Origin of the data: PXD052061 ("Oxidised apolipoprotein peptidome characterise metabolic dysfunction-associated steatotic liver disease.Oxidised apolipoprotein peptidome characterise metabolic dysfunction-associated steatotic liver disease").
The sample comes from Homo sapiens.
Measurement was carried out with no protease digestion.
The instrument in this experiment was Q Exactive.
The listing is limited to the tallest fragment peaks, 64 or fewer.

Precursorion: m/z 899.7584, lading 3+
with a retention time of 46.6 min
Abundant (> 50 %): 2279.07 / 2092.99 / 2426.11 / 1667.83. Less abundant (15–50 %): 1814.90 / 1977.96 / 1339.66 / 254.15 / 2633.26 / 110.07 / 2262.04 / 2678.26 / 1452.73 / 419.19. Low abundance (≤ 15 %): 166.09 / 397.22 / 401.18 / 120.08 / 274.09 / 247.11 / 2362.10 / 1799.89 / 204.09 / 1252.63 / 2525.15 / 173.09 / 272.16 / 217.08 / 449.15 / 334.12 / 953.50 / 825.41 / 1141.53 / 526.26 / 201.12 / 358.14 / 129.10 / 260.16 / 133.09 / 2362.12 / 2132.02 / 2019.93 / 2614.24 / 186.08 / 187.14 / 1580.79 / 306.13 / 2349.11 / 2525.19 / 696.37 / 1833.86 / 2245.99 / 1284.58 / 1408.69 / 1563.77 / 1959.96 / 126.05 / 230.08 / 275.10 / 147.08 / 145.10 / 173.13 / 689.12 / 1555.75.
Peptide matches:
#1 ATVM(+15.99)WDYFSQLSNNAKEAVEHLQ (secure, 99%)
PTMs: oxidation on M4 | Theoretical neutral mass: 2696.2541 Da | Precursor error: -0.3 ppm | Explained intensity: 75% | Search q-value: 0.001 | Precursor neutral mass: 2696.253 Da | Residues whose order the peaks leave open: A1-T2, N13-A15, A18-V19
Labelled peaks:
2279.07 → y19
2092.99 → y18
2426.11 → y20
1667.83 → y15
1814.90 → y16
1977.96 → y17
1339.66 → y12
254.15 → b3-H2O
110.07 → imm. H
2262.04 → y19-NH3
1452.73 → y13
419.19 → b4
397.22 → y3
401.18 → b4-H2O
120.08 → imm. F
247.11 → int VM(+15.99)
2362.10 → y20-CH4SO
1252.63 → y11
173.09 → b2
272.16 → b3
449.15 → int M(+15.99)WD
334.12 → int M(+15.99)W
953.50 → y8
825.41 → y7
526.26 → y4
201.12 → int TV
260.16 → y2
1580.79 → y14
306.13 → int M(+15.99)W-CO
2525.19 → y21
696.37 → y6
1563.77 → y14-NH3
1959.96 → y17-H2O
147.08 → y1
145.10 → a2
173.13 → int TV-CO